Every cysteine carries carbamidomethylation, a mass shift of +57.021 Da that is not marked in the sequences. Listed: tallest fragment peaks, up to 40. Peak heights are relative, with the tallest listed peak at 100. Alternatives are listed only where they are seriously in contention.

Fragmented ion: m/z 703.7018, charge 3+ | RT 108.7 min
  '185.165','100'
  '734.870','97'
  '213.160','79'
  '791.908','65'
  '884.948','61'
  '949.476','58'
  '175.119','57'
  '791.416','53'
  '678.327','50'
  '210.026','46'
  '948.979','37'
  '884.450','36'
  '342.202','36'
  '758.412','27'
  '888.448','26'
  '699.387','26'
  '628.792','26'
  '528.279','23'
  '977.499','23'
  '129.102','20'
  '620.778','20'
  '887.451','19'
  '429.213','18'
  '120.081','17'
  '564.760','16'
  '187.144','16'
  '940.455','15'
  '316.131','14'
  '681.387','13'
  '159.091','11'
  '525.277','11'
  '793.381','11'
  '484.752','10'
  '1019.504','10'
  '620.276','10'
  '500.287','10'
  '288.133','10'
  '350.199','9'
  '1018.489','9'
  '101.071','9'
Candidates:
1) LVEWIIVQCGPDVGRPDR (prob. 0.99)
PTMs: only the fixed ones; Monoisotopic mass: 2108.0837 Da; Error: -0.1 ppm; Bond coverage: 10 of 17; Organism: Homo sapiens; Precursor neutral mass: 2108.084 Da
Assigned peaks:
185.165 a2
734.870 y13^2
213.160 b2
884.948 y15^2+i
949.476 y16^2+i
175.119 y1
791.416 y14^2
678.327 y12^2
948.979 y16^2
884.450 y15^2
342.202 b3
699.387 y6
628.792 y11^2
528.279 b4
429.213 internal EWI
564.760 y10^2
940.455 y16-NH3^2
316.131 internal EW
681.387 y6-H2O
159.091 immonium W
525.277 internal PDVGR
484.752 y9^2
620.276 y11-NH3^2
500.287 a4
288.133 internal EW-CO
350.199 y6^2
101.071 immonium Q

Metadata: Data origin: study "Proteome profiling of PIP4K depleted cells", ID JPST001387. Organism of origin: Homo sapiens. Conditions of this sample: strain: U2OS; material: cells. Enzymatic digestion was performed using trypsin. Measurements were performed with Q Exactive as the instrument.